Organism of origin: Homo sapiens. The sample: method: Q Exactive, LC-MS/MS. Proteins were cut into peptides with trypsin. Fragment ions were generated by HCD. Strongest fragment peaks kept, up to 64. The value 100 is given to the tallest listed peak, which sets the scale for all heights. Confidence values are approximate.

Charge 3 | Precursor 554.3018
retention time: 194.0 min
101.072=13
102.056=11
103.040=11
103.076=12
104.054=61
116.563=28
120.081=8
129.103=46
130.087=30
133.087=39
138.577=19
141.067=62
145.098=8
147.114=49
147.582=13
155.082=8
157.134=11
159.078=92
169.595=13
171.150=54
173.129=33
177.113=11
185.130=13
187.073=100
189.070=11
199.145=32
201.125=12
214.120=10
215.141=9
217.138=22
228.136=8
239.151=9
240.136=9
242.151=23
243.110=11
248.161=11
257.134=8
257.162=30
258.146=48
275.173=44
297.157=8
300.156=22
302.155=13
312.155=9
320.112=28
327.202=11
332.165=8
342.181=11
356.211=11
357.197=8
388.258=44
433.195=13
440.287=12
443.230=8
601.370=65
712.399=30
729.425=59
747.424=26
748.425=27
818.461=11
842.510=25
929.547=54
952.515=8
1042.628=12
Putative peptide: GELGMMLSLQNVIQK
ID confidence: confident
Mods: none | Chemical formula: C71H125N19O22S2 | Calculated mass: 1659.8688 Da | Precursor error: +8.9 ppm | Explained intensity: 66% | Protein match: Armadillo repeat-containing protein 1 (ARMC1, Q9NVT9) | Protein positions: 78-92
Assigned peaks: 187.073 b2; 159.078 a2; 601.370 y5; 104.054 M immonium; 729.425 y6; 929.547 y8; 147.114 y1; 258.146 y2-NH3; 129.103 y1-H2O; 275.173 y2; 388.258 y3; 173.129 internal LS-CO; 712.399 y6-NH3; 257.162 y2-H2O; 130.087 y1-NH3; 320.112 internal GMM; 842.510 y7; 242.151 internal LQ; 300.156 b3; 101.072 Q immonium; 433.195 internal LGMM; 302.155 internal LGM; 201.125 internal LS; 1042.628 y9; 102.056 E immonium; 327.202 internal NVI; 342.181 internal QNV; 243.110 internal QN; 189.070 internal GM; 214.120 internal NV; 443.230 internal SLQN; 332.165 internal MLS